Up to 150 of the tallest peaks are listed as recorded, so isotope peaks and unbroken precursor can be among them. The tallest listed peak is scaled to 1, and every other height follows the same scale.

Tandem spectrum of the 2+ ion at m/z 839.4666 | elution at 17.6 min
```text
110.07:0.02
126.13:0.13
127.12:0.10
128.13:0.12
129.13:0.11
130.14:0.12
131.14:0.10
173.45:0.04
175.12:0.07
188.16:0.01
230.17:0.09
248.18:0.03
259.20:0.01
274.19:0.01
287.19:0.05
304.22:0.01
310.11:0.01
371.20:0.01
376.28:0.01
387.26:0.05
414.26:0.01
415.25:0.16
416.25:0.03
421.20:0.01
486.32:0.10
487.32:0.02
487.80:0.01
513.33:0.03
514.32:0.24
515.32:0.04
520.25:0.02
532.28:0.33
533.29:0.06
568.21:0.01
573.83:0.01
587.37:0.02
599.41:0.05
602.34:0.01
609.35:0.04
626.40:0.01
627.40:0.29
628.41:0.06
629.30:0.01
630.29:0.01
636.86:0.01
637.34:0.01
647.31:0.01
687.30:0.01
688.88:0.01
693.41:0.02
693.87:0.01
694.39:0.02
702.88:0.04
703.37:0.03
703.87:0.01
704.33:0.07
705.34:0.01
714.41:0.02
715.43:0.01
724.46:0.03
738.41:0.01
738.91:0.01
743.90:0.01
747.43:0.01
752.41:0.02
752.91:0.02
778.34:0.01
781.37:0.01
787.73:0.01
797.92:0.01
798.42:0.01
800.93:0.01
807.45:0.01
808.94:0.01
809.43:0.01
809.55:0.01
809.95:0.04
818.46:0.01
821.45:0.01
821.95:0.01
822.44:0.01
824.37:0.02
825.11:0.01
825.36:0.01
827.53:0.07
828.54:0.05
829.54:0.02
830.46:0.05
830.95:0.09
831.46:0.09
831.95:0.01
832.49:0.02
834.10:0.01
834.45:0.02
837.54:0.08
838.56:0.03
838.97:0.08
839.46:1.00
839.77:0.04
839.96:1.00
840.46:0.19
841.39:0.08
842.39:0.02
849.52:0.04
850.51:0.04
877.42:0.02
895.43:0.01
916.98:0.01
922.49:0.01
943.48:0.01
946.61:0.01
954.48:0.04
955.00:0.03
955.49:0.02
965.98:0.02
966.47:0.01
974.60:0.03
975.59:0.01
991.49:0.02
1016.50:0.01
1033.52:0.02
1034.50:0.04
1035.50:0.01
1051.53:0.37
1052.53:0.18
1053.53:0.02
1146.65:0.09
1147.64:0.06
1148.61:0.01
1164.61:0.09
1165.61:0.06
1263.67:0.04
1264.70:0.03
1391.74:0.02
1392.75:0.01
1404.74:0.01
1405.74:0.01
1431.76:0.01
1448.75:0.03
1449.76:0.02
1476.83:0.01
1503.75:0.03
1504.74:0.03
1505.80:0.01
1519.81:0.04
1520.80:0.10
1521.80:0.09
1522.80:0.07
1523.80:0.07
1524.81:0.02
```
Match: (tmt)-GQVLPIHGDGSNVR (confident)
Calculated monoisotopic mass: 1676.9161 Da | Mass error: +1.5 ppm | Intensity explained: 79% | Backbone bonds with an ion: 12 of 13 | Protein: Trifunctional UDP-glucose 4,6-dehydratase/UDP-4-keto-6-deoxy-D-glucose 3,5-epimerase/UDP-4-keto-L-rhamnose-reductase RHM1 (RHM1, Q9SYM5) | Protein positions: 210-223 | Observed mass: 1676.919 Da | Stretches of unproven order: S11-N12
Identified fragments: 110.07 = immonium H, 126.13 = reporter ion, 127.12 = reporter ion, 128.13 = reporter ion, 129.13 = reporter ion, 130.14 = reporter ion, 131.14 = reporter ion, 175.12 = y1, 230.17 = intact tag, 259.20 = a1, 274.19 = y2, 287.19 = b1, 310.11 = internal HGD, 371.20 = y3-NH3, 387.26 = a2, 415.25 = b2, 416.25 = b2 13C, 421.20 = y8(2+), 486.32 = a3, 487.32 = a3 13C, 487.80 = b7(2+), 514.32 = b3, 515.32 = b3 13C, 520.25 = internal PIHGD, 532.28 = y5, 533.29 = y5 13C, 573.83 = b9(2+), 599.41 = a4, 602.34 = b10(2+), 627.40 = b4, 628.41 = b4 13C, 629.30 = y6-H2O, 630.29 = y6-NH3, 637.34 = b11-NH3(2+), 647.31 = y6, 687.30 = y7-NH3, 693.87 = b12-H2O(2+), 702.88 = b12(2+), 704.33 = y7, 724.46 = b5, 743.90 = b13-NH3(2+), 752.41 = b13(2+), 752.91 = b13(2+) 13C, 824.37 = y8-NH3, 830.46 = p-H2O(2+), 830.95 = p-NH3(2+), 831.46 = p-NH3(2+) 13C, 831.95 = p-NH3(2+) 13C2, 837.54 = b6, 839.46 = p(2+), 839.96 = p(2+) 13C, 840.46 = p(2+) 13C2, 841.39 = y8, 842.39 = y8 13C, 946.61 = a7, 954.48 = y9, 955.49 = y9 13C, 974.60 = b7, 1033.52 = y10-H2O, 1034.50 = y10-NH3, 1035.50 = y10-NH3 13C, 1051.53 = y10, 1052.53 = y10 13C, 1053.53 = y10 13C2, 1146.65 = b9, 1147.64 = b9 13C, 1164.61 = y11, 1165.61 = y11 13C, 1263.67 = y12, 1391.74 = y13, 1392.75 = y13 13C, 1404.74 = b12, 1405.74 = b12 13C

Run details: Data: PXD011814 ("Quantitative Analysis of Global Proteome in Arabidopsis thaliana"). Derived from Arabidopsis thaliana. Digestion was done with trypsin. MS/MS on Q Exactive, fragmentation by HCD.